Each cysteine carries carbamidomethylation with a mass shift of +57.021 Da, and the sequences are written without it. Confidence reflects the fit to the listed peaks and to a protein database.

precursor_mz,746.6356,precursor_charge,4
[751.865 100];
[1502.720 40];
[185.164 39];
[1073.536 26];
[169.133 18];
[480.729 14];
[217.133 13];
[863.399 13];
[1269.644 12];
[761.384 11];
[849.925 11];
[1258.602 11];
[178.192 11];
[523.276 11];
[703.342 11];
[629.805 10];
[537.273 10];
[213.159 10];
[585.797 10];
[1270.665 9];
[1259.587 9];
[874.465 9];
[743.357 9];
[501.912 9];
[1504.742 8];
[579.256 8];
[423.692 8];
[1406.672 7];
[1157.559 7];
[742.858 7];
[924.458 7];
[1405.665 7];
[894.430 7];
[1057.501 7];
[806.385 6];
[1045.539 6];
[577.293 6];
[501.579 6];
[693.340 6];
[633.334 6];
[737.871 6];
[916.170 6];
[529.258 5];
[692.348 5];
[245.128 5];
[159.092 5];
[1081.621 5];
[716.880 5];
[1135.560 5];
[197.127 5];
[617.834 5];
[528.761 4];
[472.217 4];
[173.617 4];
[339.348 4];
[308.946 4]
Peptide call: VIPSQEHLNGPLPVPFTN[-17.0265]GEIQKENSR, long shot, 35%; alternatively none of these, likely, 65%
Measured neutral mass: 2982.513 Da
Fragment matches:
169.133 internal PV-CO
185.164 a2
197.127 internal PV
213.159 b2
245.128 y2-NH3
501.579 y13(3+)
501.912 y13(3+) iso1
629.805 y11(2+)
633.334 y5
703.342 y12(2+)
742.858 y13-H2O(2+)
743.357 y13-NH3(2+)
751.865 y13(2+)
761.384 y6
849.925 y15(2+)
874.465 y7
924.458 y25(3+)
1157.559 y10
1258.602 y11
1405.665 y12
1406.672 y12 iso1
1502.720 y13

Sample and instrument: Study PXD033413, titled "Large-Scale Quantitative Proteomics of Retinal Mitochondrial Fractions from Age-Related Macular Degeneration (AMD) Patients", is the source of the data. Organism of origin: Homo sapiens. Sample conditions: material: retinal pigment epithelium, organelle-enriched fraction; clinical group: no AMD (Minnesota Grading System stage 1). Proteins were proteolysed with trypsin. MS used: Orbitrap Fusion Lumos.